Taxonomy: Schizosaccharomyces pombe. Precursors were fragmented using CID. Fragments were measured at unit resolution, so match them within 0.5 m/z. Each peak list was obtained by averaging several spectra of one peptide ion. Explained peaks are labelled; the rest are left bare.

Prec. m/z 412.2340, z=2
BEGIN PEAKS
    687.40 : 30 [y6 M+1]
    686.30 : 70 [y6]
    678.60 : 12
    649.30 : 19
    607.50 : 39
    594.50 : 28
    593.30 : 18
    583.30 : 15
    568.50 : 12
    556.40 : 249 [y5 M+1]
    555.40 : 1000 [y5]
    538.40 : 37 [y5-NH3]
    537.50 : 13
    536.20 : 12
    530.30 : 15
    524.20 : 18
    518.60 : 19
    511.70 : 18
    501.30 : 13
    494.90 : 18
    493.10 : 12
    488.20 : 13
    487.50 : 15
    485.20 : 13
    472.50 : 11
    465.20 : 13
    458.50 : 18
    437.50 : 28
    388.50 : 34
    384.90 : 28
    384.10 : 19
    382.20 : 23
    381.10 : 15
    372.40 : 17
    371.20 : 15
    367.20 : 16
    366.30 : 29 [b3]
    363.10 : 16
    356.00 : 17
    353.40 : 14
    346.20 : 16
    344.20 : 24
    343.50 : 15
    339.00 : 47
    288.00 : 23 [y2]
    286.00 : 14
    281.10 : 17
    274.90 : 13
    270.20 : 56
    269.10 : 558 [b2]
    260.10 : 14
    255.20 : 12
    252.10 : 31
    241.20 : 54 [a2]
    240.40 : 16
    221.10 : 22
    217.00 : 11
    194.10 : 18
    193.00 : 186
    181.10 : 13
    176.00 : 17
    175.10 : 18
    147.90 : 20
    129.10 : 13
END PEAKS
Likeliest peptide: HMPGLIR
Conf.: 95%
Matched intensity: 63%; Bond coverage: 4 of 6; Taxon: Schizosaccharomyces pombe